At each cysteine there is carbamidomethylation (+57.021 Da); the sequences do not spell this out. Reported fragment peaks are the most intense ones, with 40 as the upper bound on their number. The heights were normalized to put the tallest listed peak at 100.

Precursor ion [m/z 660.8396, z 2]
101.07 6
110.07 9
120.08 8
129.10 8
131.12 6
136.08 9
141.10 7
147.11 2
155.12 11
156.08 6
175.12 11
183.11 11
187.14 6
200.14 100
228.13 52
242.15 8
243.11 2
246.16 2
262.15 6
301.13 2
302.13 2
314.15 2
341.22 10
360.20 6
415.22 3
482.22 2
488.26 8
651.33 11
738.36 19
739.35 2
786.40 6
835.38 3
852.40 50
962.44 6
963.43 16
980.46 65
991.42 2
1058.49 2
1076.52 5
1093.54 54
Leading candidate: NIIQNSYQNAR, probability 99%
Modifications: none | Chemical formula: C55H89N19O19 | Calculated monoisotopic mass: 1319.6582 Da | Explained intensity: 82% | Bonds covered: 9 of 10 | Protein: Plakophilin-2 (PKP2, Q99959) | Protein positions: 801-811 | Species: Homo sapiens | Order taken from the database: N1-I2
Peaks accounted for:
101.07,Q immonium
136.08,Y immonium
175.12,y1
200.14,a2
228.13,b2
242.15,int(IQ)
243.11,int(QN)
246.16,y2
314.15,int(QNA)
341.22,b3
360.20,y3
482.22,y8-NH3++
488.26,y4
651.33,y5
738.36,y6
835.38,y7-NH3
852.40,y7
962.44,y8-H2O
963.43,y8-NH3
980.46,y8
1058.49,b9-NH3
1076.52,y9-NH3
1093.54,y9

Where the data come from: The sample was obtained from Homo sapiens. The sample: fraction: 05. The fragmentation method was HCD.